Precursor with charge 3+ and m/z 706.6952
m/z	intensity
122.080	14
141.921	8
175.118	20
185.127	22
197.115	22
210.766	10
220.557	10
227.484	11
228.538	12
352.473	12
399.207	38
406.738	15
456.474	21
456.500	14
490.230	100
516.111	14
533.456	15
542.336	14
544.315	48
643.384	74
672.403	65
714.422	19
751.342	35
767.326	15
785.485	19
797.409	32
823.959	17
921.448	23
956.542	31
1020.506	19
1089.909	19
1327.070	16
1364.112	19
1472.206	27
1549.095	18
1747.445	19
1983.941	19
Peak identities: 490.230 y4, 751.342 y6, 797.409 b8, 921.448 y8, 1020.506 y9
Call: QVAINEAAMAVVAVNFPDMK
Conf.: 90%
Other possibilities: none in contention
Mods: none | Calculated mass: 2117.0649 Da | Precursor mass error: -0.5 ppm | Matched intensity: 23% | Cleavages seen: 5 of 19 | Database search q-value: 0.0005 | Observed mass: 2117.064 Da | Stretches of unproven order: Q1-A8, M9-V11, A13-V14, N15-F16, P17-K20

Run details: Origin (species): Arabidopsis thaliana. Enzymatic digestion was performed using trypsin. Measured on Q Exactive. Processing: isotope clusters collapsed and converted to charge 1; other peaks left as measured.